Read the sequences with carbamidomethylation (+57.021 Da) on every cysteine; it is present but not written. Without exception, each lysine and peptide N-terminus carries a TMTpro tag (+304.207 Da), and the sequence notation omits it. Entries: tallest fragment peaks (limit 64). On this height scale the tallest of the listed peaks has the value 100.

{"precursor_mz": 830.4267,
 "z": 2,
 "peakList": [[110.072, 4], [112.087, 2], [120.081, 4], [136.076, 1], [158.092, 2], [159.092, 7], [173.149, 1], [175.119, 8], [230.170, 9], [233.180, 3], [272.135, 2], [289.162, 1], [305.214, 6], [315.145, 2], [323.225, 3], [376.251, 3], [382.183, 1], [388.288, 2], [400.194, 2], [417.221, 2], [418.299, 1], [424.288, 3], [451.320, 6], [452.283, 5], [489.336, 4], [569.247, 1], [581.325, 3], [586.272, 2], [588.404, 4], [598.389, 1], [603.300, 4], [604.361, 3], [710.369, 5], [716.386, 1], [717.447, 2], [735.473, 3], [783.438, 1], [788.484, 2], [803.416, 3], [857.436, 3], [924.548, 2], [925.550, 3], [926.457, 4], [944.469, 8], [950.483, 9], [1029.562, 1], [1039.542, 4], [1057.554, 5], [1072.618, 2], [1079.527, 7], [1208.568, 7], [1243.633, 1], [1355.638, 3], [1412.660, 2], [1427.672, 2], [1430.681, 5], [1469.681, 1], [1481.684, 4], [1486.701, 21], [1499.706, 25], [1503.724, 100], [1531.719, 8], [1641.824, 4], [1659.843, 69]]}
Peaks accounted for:
112.087	Imm-R-NH3
120.081	Imm-F
158.092	y1-NH3
159.092	Imm-W
175.119	y1
272.135	y2-NH3
289.162	y2
305.214	whole tag
400.194	y3-NH3
417.221	y3
424.288	a1
452.283	b1
581.325	b2
586.272	y4-NH3
603.300	y4
710.369	b3
716.386	y5
803.416	y6
857.436	b4
926.457	b5-H2O
944.469	b5
950.483	y7
1029.562	a6
1039.542	b6-H2O
1057.554	b6
1079.527	y8
1208.568	y9
1243.633	b7
1659.843	precursor
Putative peptide: FEEFSIWQNR
Conf.: confident
Mods: only the fixed ones | Monoisotopic mass: 1658.8377 Da | Precursor mass error: +0.7 ppm | Explained intensity: 43% | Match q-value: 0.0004 | Protein match: Uncharacterized serine/threonine-protein kinase SBK3-like (LOC103059228, A0A9F2WGW6) | Species: Python bivittatus | Order taken from the database: none

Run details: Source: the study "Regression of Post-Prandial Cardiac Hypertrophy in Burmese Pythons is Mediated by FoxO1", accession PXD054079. The sample is from Python bivittatus. The protease here was trypsin. Spectra from Q Exactive HF-X. Processing: isotope clusters collapsed and converted to charge 1; other peaks left as measured.